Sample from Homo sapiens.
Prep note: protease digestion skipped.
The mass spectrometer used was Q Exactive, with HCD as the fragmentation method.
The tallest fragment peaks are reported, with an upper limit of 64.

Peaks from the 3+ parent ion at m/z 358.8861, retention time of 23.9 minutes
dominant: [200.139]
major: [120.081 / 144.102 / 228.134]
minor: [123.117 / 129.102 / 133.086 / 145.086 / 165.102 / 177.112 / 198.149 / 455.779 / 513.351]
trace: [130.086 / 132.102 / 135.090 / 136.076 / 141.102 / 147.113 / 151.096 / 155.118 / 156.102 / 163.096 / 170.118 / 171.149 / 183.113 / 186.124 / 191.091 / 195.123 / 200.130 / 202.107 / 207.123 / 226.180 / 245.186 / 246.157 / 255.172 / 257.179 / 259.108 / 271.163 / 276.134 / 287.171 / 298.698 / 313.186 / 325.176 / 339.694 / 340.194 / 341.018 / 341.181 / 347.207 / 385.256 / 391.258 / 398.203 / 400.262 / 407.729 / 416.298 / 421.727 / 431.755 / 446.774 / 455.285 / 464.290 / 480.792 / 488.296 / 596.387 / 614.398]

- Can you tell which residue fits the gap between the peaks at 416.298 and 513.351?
  Between the peaks lies a gap of 97.053, matching proline (P), for which the residue mass is 97.053.

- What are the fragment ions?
  120.08 immonium F, 129.10 y1-H2O, 130.09 y1-NH3, 147.11 y1, 186.12 GK internal, 200.14 y3-NH3^2, 257.18 y4^2, 259.11 b2-NH3, 276.13 b2, 287.17 GKT internal, 298.70 y5-H2O^2, 391.26 y7-H2O^2, 400.26 y7^2, 416.30 y3, 455.29 y8-H2O^2, 455.78 y8-NH3^2, 464.29 y8^2, 513.35 y4, 596.39 y5-H2O, 614.40 y5

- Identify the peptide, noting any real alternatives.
  FQGKTPLRK
Estimated confidence: firm
Next best: none close

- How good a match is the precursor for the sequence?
  With a calculated m/z of 358.8855, the error comes to +1.8 ppm.

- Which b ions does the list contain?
  b2.